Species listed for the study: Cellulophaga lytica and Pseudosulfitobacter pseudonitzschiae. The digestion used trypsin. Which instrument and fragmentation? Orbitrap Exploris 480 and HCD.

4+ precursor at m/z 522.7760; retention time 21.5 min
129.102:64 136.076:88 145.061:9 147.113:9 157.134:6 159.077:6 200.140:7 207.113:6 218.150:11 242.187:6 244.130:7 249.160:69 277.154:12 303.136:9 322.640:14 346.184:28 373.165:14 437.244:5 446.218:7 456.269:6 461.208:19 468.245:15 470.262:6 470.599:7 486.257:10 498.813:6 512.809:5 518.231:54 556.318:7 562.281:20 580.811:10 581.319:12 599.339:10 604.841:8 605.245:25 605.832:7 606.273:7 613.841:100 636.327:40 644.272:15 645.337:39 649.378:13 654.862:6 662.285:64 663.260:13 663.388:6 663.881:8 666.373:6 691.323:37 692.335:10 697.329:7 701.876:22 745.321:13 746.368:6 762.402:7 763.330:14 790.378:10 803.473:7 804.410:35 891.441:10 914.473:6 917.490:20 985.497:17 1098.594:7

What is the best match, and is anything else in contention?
{"KIAADKGINLSDVTGSGDNGR": "secure, 99%"}

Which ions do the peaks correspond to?
* 242.187 = b2
* 303.136 = y6^2
* 322.640 = y7-H2O^2
* 346.184 = y3
* 373.165 = y8-H2O^2
* 456.269 = b9^2
* 461.208 = y4
* 512.809 = b10^2
* 518.231 = y5
* 556.318 = b11^2
* 604.841 = b12-H2O^2
* 613.841 = b12^2
* 644.272 = y7-H2O
* 654.862 = b13-NH3^2
* 662.285 = y7
* 745.321 = y8-H2O
* 763.330 = y8
Another precursor seems to contribute: YIEDKLIETNEAK, 3+, precursor 522.61. Ions: y1 147.113, y2 218.150, b2 277.154, y5 562.281, y6 691.323, b6 762.402, y7 804.410, y8 917.490